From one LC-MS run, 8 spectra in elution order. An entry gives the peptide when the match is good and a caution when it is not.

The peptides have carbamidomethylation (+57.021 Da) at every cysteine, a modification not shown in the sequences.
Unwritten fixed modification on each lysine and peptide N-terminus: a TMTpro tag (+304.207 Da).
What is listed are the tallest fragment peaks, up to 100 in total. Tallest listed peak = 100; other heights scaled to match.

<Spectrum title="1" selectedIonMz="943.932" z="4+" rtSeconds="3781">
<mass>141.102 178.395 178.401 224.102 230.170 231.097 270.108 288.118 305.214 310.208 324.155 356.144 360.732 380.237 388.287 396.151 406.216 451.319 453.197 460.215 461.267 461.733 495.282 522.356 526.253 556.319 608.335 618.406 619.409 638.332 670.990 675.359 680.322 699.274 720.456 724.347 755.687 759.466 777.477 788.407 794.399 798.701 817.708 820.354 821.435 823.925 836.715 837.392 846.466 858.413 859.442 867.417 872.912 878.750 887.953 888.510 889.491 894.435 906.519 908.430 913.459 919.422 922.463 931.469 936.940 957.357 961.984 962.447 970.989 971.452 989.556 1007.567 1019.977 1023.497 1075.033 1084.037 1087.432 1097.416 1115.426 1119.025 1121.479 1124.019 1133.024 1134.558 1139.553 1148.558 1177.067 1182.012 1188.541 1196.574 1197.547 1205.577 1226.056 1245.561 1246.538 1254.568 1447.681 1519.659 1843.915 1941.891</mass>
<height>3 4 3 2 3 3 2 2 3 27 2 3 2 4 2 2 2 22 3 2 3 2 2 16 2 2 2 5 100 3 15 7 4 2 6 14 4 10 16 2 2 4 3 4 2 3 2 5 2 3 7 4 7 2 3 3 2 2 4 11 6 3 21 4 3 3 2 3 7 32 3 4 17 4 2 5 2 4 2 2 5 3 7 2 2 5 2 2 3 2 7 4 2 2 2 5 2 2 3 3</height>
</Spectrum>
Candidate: SS[Phospho]FNVSDVARPEAAGS[Phospho]PPEEGGCTEGTPAK
Confidence in the match: favoured, 75%
Lower-ranked matches: S[Phospho]SFNVSDVARPEAAGS[Phospho]PPEEGGCTEGTPAK [outside chance, 20%]
The site of the modification is ambiguous.
Protein match: Rho GTPase-activating protein 45 (ARHGAP45, Q92619) | Measured neutral mass: 3771.699 Da
Peak assignments (first sequence): 451.319 is y(1); 522.356 is y(2); 619.409 is y(3); 310.208 is y(3)^2; 720.456 is y(4); 360.732 is y(4)^2; 777.477 is y(5); 906.519 is y(6); 1007.567 is y(7); 867.417 is y(14)^2; 820.354 is b(4); 919.422 is b(5); 1121.479 is b(7); 1447.681 is b(10); 724.347 is b(10)^2; 837.392 is b(12)^2; 872.912 is b(13)^2; 908.430 is b(14)^2; 936.940 is b(15)^2; 1182.012 is b(19)^2; 1246.538 is b(20)^2; 759.466 is y(5)-18; 380.237 is y(5)-18^2; 888.510 is y(6)-18; 889.491 is y(6)-17; 989.556 is y(7)-18; 495.282 is y(7)-18^2; 858.413 is y(14)-18^2; 461.267 is b(2)-98; 608.335 is b(3)-98; 1023.497 is b(7)-98; 675.359 is b(10)-98^2; 788.407 is b(12)-98^2; 823.925 is b(13)-98^2; 859.442 is b(14)-98^2; 887.953 is b(15)-98^2; 1941.891 is b(16)-98; 971.452 is b(16)-98^2; 1019.977 is b(17)-98^2; 1133.024 is b(19)-98^2; 1197.547 is b(20)-98^2; 1226.056 is b(21)-98^2; 1254.568 is b(22)-98^2; 231.097 is internal TE; 270.108 is internal TEG-18; 288.118 is internal TEG; 324.155 is internal PPE; 356.144 is internal PEE; 453.197 is internal PPEE; 305.214 is tag ion

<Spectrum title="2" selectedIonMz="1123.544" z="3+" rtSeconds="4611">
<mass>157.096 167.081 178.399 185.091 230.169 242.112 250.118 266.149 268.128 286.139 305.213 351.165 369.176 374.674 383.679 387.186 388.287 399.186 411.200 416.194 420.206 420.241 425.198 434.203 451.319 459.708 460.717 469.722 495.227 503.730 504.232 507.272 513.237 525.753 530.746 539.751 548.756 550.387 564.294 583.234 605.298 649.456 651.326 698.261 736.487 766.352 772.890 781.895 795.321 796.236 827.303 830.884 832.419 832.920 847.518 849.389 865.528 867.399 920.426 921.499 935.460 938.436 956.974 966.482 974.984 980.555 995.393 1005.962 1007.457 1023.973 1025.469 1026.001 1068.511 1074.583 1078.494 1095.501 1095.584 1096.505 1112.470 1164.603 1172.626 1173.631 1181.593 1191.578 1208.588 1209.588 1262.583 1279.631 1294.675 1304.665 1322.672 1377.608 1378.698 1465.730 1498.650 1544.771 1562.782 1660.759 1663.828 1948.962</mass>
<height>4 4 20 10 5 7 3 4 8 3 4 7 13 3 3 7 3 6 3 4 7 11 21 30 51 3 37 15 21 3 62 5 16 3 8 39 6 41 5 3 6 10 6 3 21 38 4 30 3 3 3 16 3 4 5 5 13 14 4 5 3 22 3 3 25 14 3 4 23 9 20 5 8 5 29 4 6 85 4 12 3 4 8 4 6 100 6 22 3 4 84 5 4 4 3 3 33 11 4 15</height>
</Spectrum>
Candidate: DSGSDTASAIIPSTTPSVDS[Phospho]DDESVVK
Confidence in the match: secure, 99%
Explained intensity: 68% | Bonds covered: 21 of 26 | Protein match: Rab11 family-interacting protein 1 (RAB11FIP1, Q6WKZ4) | Measured neutral mass: 3367.610 Da
Peak assignments: 451.319 is y(1); 550.387 is y(2); 649.456 is y(3); 736.487 is y(4); 865.528 is y(5); 980.555 is y(6); 1095.584 is y(7); 1262.583 is y(8); 1377.608 is y(9); 1660.759 is y(12); 830.884 is y(12)^2; 1023.973 is y(16)^2; 420.241 is b(1); 507.272 is b(2); 564.294 is b(3); 651.326 is b(4); 766.352 is b(5); 867.399 is b(6); 938.436 is b(7); 1025.469 is b(8); 1096.505 is b(9); 1209.588 is b(10); 1322.672 is b(11); 847.518 is y(5)-18; 1164.603 is y(8)-98; 1279.631 is y(9)-98; 1378.698 is y(10)-98; 1465.730 is y(11)-98; 1562.782 is y(12)-98; 781.895 is y(12)-98^2; 1663.828 is y(13)-98; 832.419 is y(13)-98^2; 1948.962 is y(16)-98; 974.984 is y(16)-98^2; 849.389 is b(6)-18; 920.426 is b(7)-18; 1007.457 is b(8)-18; 1078.494 is b(9)-18; 1191.578 is b(10)-18; 1304.665 is b(11)-18; 1068.511 is a(9); 1181.593 is a(10); 1294.675 is a(11); 157.096 is internal PS-28; 167.081 is internal PS-18; 185.091 is internal PS; 268.128 is internal PST-18; 286.139 is internal PST; 387.186 is internal PSTT; 399.186 is internal PSVD; 305.213 is tag ion; 832.920 is y(13)-98^2 M+1

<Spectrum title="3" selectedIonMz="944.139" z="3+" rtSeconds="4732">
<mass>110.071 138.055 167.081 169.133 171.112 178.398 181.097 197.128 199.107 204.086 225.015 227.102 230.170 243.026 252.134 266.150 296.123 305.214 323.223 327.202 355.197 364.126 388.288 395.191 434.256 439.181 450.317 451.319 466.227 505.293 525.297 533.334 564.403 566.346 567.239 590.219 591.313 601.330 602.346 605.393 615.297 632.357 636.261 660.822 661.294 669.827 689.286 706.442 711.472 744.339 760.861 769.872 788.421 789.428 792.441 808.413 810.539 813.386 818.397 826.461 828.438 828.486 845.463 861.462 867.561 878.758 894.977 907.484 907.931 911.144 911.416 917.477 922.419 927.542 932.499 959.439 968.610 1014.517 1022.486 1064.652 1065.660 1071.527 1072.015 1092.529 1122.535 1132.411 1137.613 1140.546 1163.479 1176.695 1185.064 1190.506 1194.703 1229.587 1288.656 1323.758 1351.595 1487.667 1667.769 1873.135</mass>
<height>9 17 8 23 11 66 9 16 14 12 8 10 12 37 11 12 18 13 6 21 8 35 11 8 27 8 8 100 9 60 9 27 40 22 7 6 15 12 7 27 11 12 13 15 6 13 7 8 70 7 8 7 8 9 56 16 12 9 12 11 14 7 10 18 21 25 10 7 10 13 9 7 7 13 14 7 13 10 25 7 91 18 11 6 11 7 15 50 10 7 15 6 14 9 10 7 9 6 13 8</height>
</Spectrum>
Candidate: EAPPEDQS[Phospho]PTAEEPTGVFLK
Confidence in the match: probable, 95%
Explained intensity: 39% | Bonds covered: 14 of 19 | Protein match: Myosin-binding protein C, fast-type (MYBPC2, Q14324) | Measured neutral mass: 2829.395 Da
Peak assignments: 451.319 is y(1); 564.403 is y(2); 711.472 is y(3); 810.539 is y(4); 867.561 is y(5); 968.610 is y(6); 1065.660 is y(7); 533.334 is y(7)^2; 1194.703 is y(8); 1323.758 is y(9); 434.256 is b(1); 505.293 is b(2); 602.346 is b(3); 828.438 is b(5); 1071.527 is b(7); 1176.695 is y(8)-18; 1140.546 is b(8)-98; 1667.769 is b(13)-98; 266.150 is internal APP; 355.197 is internal PTGV; 395.191 is internal APPE; 439.181 is internal PPED; 567.239 is internal PPEDQ; 305.214 is tag ion

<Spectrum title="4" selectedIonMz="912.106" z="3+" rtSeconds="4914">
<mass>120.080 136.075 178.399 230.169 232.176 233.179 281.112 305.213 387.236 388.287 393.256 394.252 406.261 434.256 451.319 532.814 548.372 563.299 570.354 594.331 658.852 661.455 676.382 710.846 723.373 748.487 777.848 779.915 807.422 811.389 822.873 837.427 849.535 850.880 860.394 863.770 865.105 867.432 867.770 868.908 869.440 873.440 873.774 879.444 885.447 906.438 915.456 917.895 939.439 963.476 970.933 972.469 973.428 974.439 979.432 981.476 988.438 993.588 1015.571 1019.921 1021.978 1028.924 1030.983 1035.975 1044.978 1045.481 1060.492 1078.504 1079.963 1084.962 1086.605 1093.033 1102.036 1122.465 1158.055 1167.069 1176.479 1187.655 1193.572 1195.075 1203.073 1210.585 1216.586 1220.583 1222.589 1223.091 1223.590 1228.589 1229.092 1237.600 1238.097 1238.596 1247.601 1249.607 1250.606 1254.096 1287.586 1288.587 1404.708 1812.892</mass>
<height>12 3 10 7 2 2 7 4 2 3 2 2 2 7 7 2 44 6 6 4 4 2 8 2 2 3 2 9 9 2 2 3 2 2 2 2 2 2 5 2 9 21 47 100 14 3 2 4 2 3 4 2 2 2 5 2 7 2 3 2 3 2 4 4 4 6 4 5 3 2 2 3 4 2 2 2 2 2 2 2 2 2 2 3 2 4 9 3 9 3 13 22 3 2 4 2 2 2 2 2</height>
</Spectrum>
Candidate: TEENVSDGSPNAGSVEQT[Phospho]PK
Confidence in the match: uncertain, 55%
Lower-ranked matches: TEENVSDGS[Phospho]PNAGSVEQTPK [outside chance, 20%]; TEENVSDGSPNAGS[Phospho]VEQTPK [outside chance, 5%]; TEENVS[Phospho]DGSPNAGSVEQTPK [outside chance, 5%]
The site of the modification is ambiguous.
Protein match: Cyclin-dependent kinase inhibitor 1B (CDKN1B, P46527) | Measured neutral mass: 2733.296 Da
Peak assignments (first sequence): 451.319 is y(1); 548.372 is y(2); 1035.975 is y(17)^2; 406.261 is b(1); 658.852 is y(10)-98^2; 879.444 is parent-98^3; 305.213 is tag ion

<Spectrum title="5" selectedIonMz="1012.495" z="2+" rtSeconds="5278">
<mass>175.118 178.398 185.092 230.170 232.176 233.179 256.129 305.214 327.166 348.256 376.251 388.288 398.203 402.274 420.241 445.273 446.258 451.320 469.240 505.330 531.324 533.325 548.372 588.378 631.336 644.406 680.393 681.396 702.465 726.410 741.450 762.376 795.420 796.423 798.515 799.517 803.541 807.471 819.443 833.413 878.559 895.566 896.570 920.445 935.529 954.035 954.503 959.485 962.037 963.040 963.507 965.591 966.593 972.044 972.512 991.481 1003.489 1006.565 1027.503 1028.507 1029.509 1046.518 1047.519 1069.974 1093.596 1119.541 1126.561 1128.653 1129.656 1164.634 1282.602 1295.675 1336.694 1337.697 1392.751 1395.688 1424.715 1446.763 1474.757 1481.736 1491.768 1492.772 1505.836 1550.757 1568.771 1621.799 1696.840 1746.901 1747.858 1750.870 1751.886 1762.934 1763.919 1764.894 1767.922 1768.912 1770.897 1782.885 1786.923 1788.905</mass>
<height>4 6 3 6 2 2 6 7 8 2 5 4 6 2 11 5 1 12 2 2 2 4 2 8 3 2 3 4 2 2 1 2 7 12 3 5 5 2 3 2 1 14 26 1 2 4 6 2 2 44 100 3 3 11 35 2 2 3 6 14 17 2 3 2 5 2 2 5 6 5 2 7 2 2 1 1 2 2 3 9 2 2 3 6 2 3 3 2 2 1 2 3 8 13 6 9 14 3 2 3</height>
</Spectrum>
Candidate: AS[Phospho]GEMASAQYITAALR
Confidence in the match: secure, 99%
Explained intensity: 30% | Bonds covered: 12 of 15 | Protein match: Ubiquitin carboxyl-terminal hydrolase 14 (USP14, P54578) | Measured neutral mass: 2022.975 Da
Peak assignments: 175.118 is y(1); 531.324 is y(5); 644.406 is y(6); 807.471 is y(7); 935.529 is y(8); 1006.565 is y(9); 1093.596 is y(10); 1164.634 is y(11); 1295.675 is y(12); 1424.715 is y(13); 1481.736 is y(14); 376.251 is b(1); 1550.757 is y(15)-98; 445.273 is b(2)-98; 631.336 is b(4)-98; 762.376 is b(5)-98; 833.413 is b(6)-98; 920.445 is b(7)-98; 991.481 is b(8)-98; 1119.541 is b(9)-98; 1282.602 is b(10)-98; 1395.688 is b(11)-98; 1751.886 is b(15)-98; 348.256 is a(1); 963.507 is parent-98^2; 1003.489 is parent-18^2; 305.214 is tag ion

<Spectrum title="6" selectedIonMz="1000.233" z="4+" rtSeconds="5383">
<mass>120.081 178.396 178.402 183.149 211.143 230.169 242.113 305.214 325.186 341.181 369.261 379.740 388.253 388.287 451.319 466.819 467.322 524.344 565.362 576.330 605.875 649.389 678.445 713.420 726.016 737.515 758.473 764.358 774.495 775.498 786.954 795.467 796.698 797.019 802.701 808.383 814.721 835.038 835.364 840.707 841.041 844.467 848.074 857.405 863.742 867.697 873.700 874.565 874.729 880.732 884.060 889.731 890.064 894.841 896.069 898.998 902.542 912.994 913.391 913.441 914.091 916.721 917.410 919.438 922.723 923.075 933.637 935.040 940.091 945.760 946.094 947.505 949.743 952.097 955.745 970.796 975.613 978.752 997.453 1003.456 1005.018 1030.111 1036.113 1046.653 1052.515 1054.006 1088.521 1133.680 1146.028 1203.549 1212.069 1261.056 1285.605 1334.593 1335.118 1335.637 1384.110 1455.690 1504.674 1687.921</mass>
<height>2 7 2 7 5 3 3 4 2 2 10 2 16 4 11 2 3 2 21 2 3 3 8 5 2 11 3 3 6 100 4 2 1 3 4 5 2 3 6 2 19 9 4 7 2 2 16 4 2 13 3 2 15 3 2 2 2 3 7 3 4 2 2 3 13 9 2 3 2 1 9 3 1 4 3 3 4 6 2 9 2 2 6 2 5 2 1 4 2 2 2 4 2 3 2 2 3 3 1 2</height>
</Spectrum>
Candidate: KPVNYSQFDHS[Phospho]DS[Phospho]DDDFVSATVPLNK
Confidence in the match: secure, 99%
Explained intensity: 57% | Bonds covered: 22 of 25 | Protein match: RAD51-associated protein 1 (RAD51AP1, Q96B01) | Measured neutral mass: 3996.903 Da
Peak assignments: 451.319 is y(1); 565.362 is y(2); 678.445 is y(3); 775.498 is y(4); 388.253 is y(4)^2; 874.565 is y(5); 975.613 is y(6); 1046.653 is y(7); 1133.680 is y(8); 737.515 is b(1); 369.261 is b(1)^2; 933.637 is b(3); 467.322 is b(3)^2; 524.344 is b(4)^2; 605.875 is b(5)^2; 649.389 is b(6)^2; 713.420 is b(7)^2; 786.954 is b(8)^2; 1687.921 is b(9); 844.467 is b(9)^2; 912.994 is b(10)^2; 1054.006 is b(12)^2; 797.019 is b(14)^3; 835.364 is b(15)^3; 873.700 is b(16)^3; 922.723 is b(17)^3; 955.745 is b(18)^3; 758.473 is y(4)-17; 379.740 is y(4)-17^2; 947.505 is b(11)-98^2; 1005.018 is b(12)-98^2; 1088.521 is b(13)-98^2; 1146.028 is b(14)-98^2; 1203.549 is b(15)-98^2; 1261.056 is b(16)-98^2; 1334.593 is b(17)-98^2; 183.149 is internal PL-28; 211.143 is internal PL; 325.186 is internal PLN; 120.081 is immonium F; 305.214 is tag ion

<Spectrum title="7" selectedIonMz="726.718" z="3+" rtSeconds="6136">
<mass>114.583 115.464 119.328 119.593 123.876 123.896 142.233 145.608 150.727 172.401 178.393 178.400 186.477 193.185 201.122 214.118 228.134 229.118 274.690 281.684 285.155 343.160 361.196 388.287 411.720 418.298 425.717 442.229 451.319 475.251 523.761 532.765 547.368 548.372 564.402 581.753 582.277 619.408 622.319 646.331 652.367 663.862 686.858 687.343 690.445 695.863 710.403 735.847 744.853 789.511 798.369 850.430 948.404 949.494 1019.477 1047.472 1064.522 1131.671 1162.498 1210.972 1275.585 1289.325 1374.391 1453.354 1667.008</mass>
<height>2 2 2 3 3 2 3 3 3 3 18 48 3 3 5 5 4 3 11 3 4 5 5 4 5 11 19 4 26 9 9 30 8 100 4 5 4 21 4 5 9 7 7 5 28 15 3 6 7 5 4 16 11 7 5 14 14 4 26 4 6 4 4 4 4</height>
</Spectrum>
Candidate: ISM[Oxidation]S[Phospho]EVDLNVAAPK
Confidence in the match: probable, 95%
Lower-ranked matches: IS[Phospho]M[Oxidation]SEVDLNVAAPK [outside chance, 5%]
The site of the modification is ambiguous.
Explained intensity: 55% | Bonds covered: 11 of 13 | Protein match: Neuroblast differentiation-associated protein AHNAK (AHNAK, Q09666) | Measured neutral mass: 2177.132 Da
Peak assignments (first sequence): 451.319 is y(1); 548.372 is y(2); 274.690 is y(2)^2; 619.408 is y(3); 690.445 is y(4); 789.511 is y(5); 1131.671 is y(8); 418.298 is b(1); 652.367 is b(3); 948.404 is b(5); 1047.472 is b(6); 1162.498 is b(7); 1275.585 is b(8); 850.430 is b(5)-98; 949.494 is b(6)-98; 1064.522 is b(7)-98; 1019.477 is a(6); 201.122 is internal EV-28; 214.118 is internal NV; 228.134 is internal LN; 229.118 is internal EV; 285.155 is internal NVA; 343.160 is internal DLN; 442.229 is internal VDLN

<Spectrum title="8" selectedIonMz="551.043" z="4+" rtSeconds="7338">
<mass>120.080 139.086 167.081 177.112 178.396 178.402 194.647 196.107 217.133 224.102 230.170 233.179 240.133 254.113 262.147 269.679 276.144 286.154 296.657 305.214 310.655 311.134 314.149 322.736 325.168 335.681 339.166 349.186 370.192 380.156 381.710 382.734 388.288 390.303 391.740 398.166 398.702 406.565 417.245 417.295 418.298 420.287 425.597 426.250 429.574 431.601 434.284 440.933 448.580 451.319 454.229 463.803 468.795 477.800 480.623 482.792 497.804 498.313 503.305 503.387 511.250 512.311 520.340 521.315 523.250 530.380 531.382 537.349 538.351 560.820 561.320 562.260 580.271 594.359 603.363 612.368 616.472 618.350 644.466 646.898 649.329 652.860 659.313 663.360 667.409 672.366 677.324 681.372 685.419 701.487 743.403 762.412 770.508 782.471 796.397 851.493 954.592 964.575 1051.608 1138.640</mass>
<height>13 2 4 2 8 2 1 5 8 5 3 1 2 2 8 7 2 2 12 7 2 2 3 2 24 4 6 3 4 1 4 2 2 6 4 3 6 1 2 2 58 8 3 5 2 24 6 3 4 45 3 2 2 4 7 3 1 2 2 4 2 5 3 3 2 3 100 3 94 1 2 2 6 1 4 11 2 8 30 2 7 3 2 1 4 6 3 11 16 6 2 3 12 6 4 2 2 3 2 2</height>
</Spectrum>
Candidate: LLLGS[Phospho]PSSLS[Phospho]PFSK
Confidence in the match: secure, 99%
Explained intensity: 59% | Bonds covered: 8 of 13 | Protein match: BCL11 transcription factor A (BCL11A, Q9H165) | Measured neutral mass: 2200.143 Da
Peak assignments: 451.319 is y(1); 538.351 is y(2); 269.679 is y(2)^2; 685.419 is y(3); 782.471 is y(4); 391.740 is y(4)^2; 418.298 is b(1); 531.382 is b(2); 644.466 is b(3); 701.487 is b(4); 520.340 is y(2)-18; 667.409 is y(3)-18; 382.734 is y(4)-18^2; 851.493 is y(5)-98; 426.250 is y(5)-98^2; 964.575 is y(6)-98; 482.792 is y(6)-98^2; 1051.608 is y(7)-98; 1138.640 is y(8)-98; 618.350 is y(9)-98^2; 770.508 is b(5)-98; 954.592 is b(7)-98; 390.303 is a(1); 503.387 is a(2); 616.472 is a(3); 120.080 is immonium F; 305.214 is tag ion

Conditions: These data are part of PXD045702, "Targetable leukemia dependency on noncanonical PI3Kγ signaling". The specimen is from Homo sapiens. The sample: extract: phosphopeptide enrichment (Fe-NTA). Digested with trypsin. Instrument and fragmentation method: Orbitrap Fusion Lumos, HCD.